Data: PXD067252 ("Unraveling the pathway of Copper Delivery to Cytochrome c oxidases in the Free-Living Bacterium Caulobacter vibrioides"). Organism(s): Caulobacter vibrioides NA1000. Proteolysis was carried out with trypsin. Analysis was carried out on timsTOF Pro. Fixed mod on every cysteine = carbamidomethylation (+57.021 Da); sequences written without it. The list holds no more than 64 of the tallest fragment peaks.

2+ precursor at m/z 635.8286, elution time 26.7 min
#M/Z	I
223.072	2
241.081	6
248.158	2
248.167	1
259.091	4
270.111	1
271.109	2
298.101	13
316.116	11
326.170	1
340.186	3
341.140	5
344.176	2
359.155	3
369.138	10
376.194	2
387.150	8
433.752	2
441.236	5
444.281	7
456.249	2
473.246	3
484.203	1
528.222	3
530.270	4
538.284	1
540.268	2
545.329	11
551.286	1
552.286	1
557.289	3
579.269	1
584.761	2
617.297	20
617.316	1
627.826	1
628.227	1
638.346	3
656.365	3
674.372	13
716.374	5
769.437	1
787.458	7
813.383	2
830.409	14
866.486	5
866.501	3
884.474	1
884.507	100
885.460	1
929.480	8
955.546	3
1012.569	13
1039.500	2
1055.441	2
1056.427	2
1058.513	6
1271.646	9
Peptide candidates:
  EEGAPLETPVTK: 0.99
PTMs: none; Chemical formula: C55H91N13O21; Monoisotopic mass: 1269.6452 Da; Share of listed intensity explained: 65%; Cleavages seen: 8 of 11; Organism: Caulobacter vibrioides; Order not fixed by the main ion series: P9-V10, T11-K12
Annotated peaks: b2-H2O+ at 241.081, y2+ at 248.158, b2+ at 259.091, b3-H2O+ at 298.101, b3+ at 316.116, int(PLE) at 340.186, a4+ at 359.155, b4-H2O+ at 369.138, b4+ at 387.150, y8-H2O++ at 433.752, int(PLET) at 441.236, y4+ at 444.281, b5+ at 484.203, int(PLETP) at 538.284, y5+ at 545.329, y6-H2O+ at 656.365, y6+ at 674.372, y7-H2O+ at 769.437, y7+ at 787.458, y8-H2O+ at 866.501, y8+ at 884.507, y9+ at 955.546, y10+ at 1012.569